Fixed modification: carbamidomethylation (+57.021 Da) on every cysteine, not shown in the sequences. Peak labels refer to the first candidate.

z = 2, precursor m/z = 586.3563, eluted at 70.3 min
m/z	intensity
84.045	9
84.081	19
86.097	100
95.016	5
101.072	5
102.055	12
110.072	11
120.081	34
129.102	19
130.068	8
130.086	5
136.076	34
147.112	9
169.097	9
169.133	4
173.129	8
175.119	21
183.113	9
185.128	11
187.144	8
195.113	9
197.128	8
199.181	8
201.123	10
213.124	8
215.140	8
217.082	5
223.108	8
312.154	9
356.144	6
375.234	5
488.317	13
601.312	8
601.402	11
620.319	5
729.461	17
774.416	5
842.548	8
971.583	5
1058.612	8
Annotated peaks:
immonium L/I: 86.097
y1: 175.119
y6: 729.461
y4: 488.317
immonium E: 102.055
y5: 601.402
b2: 201.123
immonium E-H2O: 84.045
b3-H2O: 312.154
b2-H2O: 183.113
a2: 173.129
y9: 1058.612
y7: 842.548
y3: 375.234
immonium Q: 101.072
internal-SE: 217.082
y8: 971.583
Call: LSELQILSLR
ID confidence: very high, 99%
Other candidates: none found
Modified residues: none
Calculated mass: 1170.6972 Da
Precursor error: +0.7 ppm
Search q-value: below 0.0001
Neutral mass: 1170.698 Da
Stretches of unproven order: S8-L9

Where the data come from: The sample is from Arabidopsis thaliana. The protein sample was treated with trypsin for digestion. Tandem mass spectra were obtained on Q Exactive.